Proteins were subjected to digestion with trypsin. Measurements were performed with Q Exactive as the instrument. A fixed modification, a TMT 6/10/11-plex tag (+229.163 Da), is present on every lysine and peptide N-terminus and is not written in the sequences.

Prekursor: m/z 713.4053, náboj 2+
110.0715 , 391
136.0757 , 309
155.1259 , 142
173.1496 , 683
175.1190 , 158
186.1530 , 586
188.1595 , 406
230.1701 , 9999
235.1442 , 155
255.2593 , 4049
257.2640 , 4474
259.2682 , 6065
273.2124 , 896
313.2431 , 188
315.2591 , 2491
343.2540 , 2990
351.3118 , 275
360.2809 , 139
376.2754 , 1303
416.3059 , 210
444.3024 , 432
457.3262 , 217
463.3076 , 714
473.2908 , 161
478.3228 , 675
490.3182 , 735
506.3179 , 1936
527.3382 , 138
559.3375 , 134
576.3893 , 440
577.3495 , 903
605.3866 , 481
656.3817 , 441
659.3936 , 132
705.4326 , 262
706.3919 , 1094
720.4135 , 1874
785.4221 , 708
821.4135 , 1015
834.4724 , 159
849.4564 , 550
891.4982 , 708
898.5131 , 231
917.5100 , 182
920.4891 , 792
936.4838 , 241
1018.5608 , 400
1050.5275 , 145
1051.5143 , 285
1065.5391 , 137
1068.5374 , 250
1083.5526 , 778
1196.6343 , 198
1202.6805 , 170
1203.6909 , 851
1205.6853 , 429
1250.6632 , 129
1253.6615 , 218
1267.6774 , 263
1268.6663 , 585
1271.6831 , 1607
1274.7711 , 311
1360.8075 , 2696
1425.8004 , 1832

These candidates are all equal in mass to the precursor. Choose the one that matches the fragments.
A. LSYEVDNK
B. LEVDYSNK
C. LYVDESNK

Select C (LYVDESNK). Totals of matched b and y ions: 6 for A, 8 for B and 14 for C.

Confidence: confident, 99%
Identified fragments:
| m/z | ion |
|---|---|
| 136.08 | imm. Y |
| 230.17 | cleaved tag |
| 315.26 | a1 |
| 343.25 | b1 |
| 376.28 | y1 |
| 473.29 | y2-NH3 |
| 478.32 | a2 |
| 490.32 | y2 |
| 506.32 | b2 |
| 559.34 | y3-H2O |
| 577.35 | y3 |
| 605.39 | b3 |
| 706.39 | y4 |
| 720.41 | b4 |
| 821.41 | y5 |
| 849.46 | b5 |
| 920.49 | y6 |
| 936.48 | b6 |
| 1050.53 | b7 |
| 1065.54 | y7-H2O |
| 1083.55 | y7 |
| 1425.80 | p |